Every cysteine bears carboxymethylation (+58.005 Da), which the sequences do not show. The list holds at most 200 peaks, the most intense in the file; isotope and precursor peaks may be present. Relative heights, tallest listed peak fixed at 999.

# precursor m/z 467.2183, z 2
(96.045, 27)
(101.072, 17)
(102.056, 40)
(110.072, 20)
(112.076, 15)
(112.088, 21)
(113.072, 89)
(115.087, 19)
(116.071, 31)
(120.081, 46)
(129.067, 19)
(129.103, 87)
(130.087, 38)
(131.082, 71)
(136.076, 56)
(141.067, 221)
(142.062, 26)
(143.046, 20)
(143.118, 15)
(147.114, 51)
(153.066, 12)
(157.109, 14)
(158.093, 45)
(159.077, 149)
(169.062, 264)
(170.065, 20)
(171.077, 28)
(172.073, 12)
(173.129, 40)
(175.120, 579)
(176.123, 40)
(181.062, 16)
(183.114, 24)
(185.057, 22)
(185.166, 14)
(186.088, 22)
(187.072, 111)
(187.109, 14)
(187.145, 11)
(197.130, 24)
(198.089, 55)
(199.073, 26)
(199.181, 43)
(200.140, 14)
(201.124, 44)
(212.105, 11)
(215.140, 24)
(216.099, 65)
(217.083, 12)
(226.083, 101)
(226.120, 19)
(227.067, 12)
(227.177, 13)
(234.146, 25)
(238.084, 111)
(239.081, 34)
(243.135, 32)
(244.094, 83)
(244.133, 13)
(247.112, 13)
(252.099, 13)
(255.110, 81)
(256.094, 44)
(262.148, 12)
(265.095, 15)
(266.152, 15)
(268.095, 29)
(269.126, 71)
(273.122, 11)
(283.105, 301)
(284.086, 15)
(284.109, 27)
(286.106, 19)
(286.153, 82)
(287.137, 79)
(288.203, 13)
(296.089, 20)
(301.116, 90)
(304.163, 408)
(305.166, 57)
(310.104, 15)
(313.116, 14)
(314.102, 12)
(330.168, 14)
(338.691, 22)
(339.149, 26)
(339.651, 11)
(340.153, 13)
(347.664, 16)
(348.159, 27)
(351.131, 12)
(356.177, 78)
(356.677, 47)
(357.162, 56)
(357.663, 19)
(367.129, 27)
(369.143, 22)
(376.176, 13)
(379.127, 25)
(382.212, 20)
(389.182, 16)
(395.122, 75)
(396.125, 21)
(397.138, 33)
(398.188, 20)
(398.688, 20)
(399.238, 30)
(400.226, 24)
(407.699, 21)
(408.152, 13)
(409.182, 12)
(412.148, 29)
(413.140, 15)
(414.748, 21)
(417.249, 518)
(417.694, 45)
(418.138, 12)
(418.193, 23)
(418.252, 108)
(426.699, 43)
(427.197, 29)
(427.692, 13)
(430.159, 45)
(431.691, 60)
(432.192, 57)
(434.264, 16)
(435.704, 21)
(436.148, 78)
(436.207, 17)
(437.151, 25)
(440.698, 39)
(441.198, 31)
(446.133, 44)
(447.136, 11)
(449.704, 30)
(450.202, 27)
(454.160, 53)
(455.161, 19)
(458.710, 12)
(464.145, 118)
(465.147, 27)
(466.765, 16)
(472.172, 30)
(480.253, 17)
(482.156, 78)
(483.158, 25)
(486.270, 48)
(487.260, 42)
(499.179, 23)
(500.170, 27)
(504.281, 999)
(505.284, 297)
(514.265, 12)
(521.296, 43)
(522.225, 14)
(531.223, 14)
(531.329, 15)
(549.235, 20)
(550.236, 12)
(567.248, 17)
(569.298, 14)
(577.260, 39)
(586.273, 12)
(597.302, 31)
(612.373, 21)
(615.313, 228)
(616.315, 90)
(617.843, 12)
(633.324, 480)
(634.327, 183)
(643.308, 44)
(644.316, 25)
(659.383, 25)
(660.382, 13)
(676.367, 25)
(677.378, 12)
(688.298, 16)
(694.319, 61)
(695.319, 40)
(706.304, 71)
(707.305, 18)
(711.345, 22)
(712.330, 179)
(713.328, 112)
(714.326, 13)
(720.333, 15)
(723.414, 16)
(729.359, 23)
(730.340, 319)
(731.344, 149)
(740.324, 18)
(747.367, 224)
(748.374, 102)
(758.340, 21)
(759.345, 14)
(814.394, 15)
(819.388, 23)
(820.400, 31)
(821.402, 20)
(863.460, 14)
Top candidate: [Formyl]-GTNESLER [very likely, 90%]
Molecular formula: C36H60N12O17 | Calculated monoisotopic mass: 932.4199 Da | Mass error: +2.3 ppm | Intensity explained: 59% | Bond coverage: 6 of 7 | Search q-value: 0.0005 | Precursor neutral mass: 932.422 Da | Order not fixed by the main ion series: G1-T2
Identified fragments:
- y1, 175.120
- y2, 304.163
- y3, 417.249
- y4, 504.281
- y5, 633.324
- y6, 747.367
- b2, 187.072
- b3, 301.116
- b4, 430.159
- y1-H2O, 157.109
- y1-NH3, 158.093
- y2-H2O, 286.153
- y2-NH3, 287.137
- y3-H2O, 399.238
- y4-H2O, 486.270
- y4-NH3²⁺, 244.133
- y5-H2O, 615.313
- y6-H2O, 729.359
- y6-NH3, 730.340
- b2-H2O, 169.062
- b3-H2O, 283.105
- b3-NH3, 284.086
- b4-H2O, 412.148
- b5-H2O, 499.179
- b5-NH3, 500.170
- a2, 159.077
- a3, 273.122
- precursor-NH3²⁺, 458.710
- internal SL-CO, 173.129
- internal SL-H2O, 183.114
- internal TN-H2O, 198.089
- internal ES-H2O, 199.073
- internal SL, 201.124
- internal LE-CO, 215.140
- internal TN, 216.099
- internal ES, 217.083
- internal NE-H2O, 226.083
- internal LE, 243.135
- internal NE, 244.094
- internal ESL, 330.168
- immonium E, 102.056
- immonium R-NH3, 112.088
- b2-H2O isotope, 170.065
- y1 isotope, 176.123
- b3-H2O isotope, 284.109
- y2 isotope, 305.166
- y4 isotope, 505.284
- y5-H2O isotope, 616.315
- y5 isotope, 634.327
- y6-NH3 isotope, 731.344
- y6 isotope, 748.374

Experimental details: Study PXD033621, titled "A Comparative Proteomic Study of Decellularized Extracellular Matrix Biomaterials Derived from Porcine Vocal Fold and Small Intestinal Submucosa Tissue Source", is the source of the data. organism=Sus scrofa. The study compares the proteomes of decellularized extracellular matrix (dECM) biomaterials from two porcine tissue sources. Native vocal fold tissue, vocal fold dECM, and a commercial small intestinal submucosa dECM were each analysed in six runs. Recorded for this sample: material: vocal fold; treatment: decellularized. Protease used: trypsin. The instrument used was Orbitrap Fusion.